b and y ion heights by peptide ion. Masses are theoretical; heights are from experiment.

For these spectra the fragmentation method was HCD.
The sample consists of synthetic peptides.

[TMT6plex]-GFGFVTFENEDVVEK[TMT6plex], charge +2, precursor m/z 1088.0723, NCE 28
(287.192 12%) "b1"
(376.276 100%) "y1"
(434.260 25%) "b2"
(491.282 25%) "b3"
(505.318 88%) "y2"
(604.387 50%) "y3"
(638.350 75%) "b4"
(703.455 100%) "y4"
(737.418 100%) "b5"
(818.482 25%) "y5"
(838.466 50%) "b6"
(947.525 25%) "y6"
(985.534 50%) "b7"
(1061.568 50%) "y7"
(1114.577 50%) "b8"
(1190.610 38%) "y8"
(1228.620 12%) "b9"
(1337.679 50%) "y9"
(1357.663 12%) "b10"
(1438.726 75%) "y10"
(1472.690 88%) "b11"
(1537.795 38%) "y11"
(1571.758 25%) "b12"
(1670.826 25%) "b13"
(1741.885 25%) "y13"
(1799.869 12%) "b14"

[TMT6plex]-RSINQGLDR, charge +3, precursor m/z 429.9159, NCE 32
(175.119 74%) "y1"
(193.639 9%) "b1^2"
(237.155 9%) "b2^2"
(290.146 14%) "y2"
(293.697 2%) "b3^2"
(294.659 1%) "y5^2"
(350.719 12%) "b4^2"
(386.271 2%) "b1"
(403.230 11%) "y3"
(414.748 14%) "b5^2"
(443.259 37%) "b6^2"
(460.251 43%) "y4"
(473.303 6%) "b2"
(499.801 22%) "b7^2"
(557.314 100%) "b8^2"
(586.387 5%) "b3"
(588.310 18%) "y5"
(700.430 6%) "b4"
(702.353 16%) "y6"
(815.437 9%) "y7"
(885.510 7%) "b6"
(902.469 6%) "y8"

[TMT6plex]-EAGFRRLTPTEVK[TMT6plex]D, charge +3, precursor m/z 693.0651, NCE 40
(359.213 79%) "b1"
(395.724 21%) "b5^2"
(430.250 29%) "b2"
(473.775 21%) "b6^2"
(487.271 36%) "b3"
(491.303 64%) "y2"
(590.371 64%) "y3"
(634.340 43%) "b4"
(644.377 36%) "y9^2"
(719.414 29%) "y4"
(744.412 36%) "b11^2"
(790.441 21%) "b5"
(793.946 36%) "b12^2"
(820.461 36%) "y5"
(859.991 21%) "y13^2"
(917.514 100%) "y6"
(1131.646 21%) "y8"

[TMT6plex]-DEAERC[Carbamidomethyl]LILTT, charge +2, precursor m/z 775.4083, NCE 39
(120.066 11%) "y1"
(221.113 21%) "y2"
(345.197 100%) "b1"
(415.714 49%) "b5^2"
(474.240 30%) "b2"
(495.729 57%) "b6^2"
(545.277 29%) "b3"
(552.271 65%) "b7^2"
(608.813 75%) "b8^2"
(665.355 44%) "b9^2"
(674.319 32%) "b4"
(715.879 20%) "b10^2"
(876.497 13%) "y7"
(1076.577 12%) "y9"
(1103.535 12%) "b7"
(1205.620 23%) "y10"
(1216.619 9%) "b8"
(1329.703 6%) "b9"

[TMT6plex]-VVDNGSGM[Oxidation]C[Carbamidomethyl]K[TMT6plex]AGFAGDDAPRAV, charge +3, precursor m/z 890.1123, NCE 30
(329.239 20%) "b1"
(442.277 10%) "y4"
(513.314 100%) "y5"
(543.334 40%) "b3"
(628.341 40%) "y6"
(1020.998 20%) "b16^2"
(1063.501 10%) "y19^2"
(1078.511 40%) "b17^2"
(1114.030 10%) "b18^2"

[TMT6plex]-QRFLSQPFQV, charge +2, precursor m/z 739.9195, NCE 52
(118.086 24%) "y1"
(246.145 4%) "y2"
(358.229 100%) "b1"
(431.261 18%) "b5^2"
(490.266 6%) "y4"
(495.290 20%) "b6^2"
(514.330 41%) "b2"
(661.398 18%) "b3"
(774.482 10%) "b4"
(861.514 35%) "b5"
(989.573 12%) "b6"

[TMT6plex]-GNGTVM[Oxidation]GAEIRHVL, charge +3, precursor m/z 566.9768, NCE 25
(132.102 10%) "y1"
(231.170 10%) "y2"
(319.211 10%) "y5^2"
(447.761 10%) "y8^2"
(521.279 45%) "y9^2"
(524.330 15%) "y4"
(559.304 35%) "b4"
(570.813 15%) "y10^2"
(637.414 20%) "y5"
(658.372 65%) "b5"
(666.351 20%) "b11^2"
(734.880 100%) "b12^2"
(766.457 25%) "y6"
(805.408 10%) "b6"
(837.494 15%) "y7"
(862.429 5%) "b7"
(894.516 45%) "y8"
(1041.551 10%) "y9"

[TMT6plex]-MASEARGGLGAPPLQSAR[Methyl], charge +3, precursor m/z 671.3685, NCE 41
(189.135 62%) "y1"
(260.172 6%) "y2"
(343.203 10%) "y6^2"
(347.204 7%) "y3"
(361.211 17%) "b1"
(391.730 29%) "y7^2"
(432.248 14%) "b2"
(438.234 8%) "b6^2"
(475.262 8%) "y4"
(519.280 12%) "b3"
(551.797 3%) "b9^2"
(580.308 30%) "b10^2"
(588.346 6%) "y5"
(615.827 100%) "b11^2"
(648.322 31%) "b4"
(664.353 21%) "b12^2"
(682.891 34%) "y14^2"
(685.399 30%) "y6"
(712.880 11%) "b13^2"
(719.360 10%) "b5"
(747.413 2%) "y15^2"
(769.422 18%) "b14^2"
(782.452 51%) "y7"
(790.929 6%) "y16^2"
(826.447 9%) "y17^2"
(833.451 8%) "b15^2"
(853.489 7%) "y8"
(876.967 5%) "b16^2"
(910.510 22%) "y9"
(912.485 3%) "b17^2"
(1023.595 2%) "y10"
(1080.616 4%) "y11"
(1137.637 14%) "y12"
(1230.646 5%) "b11"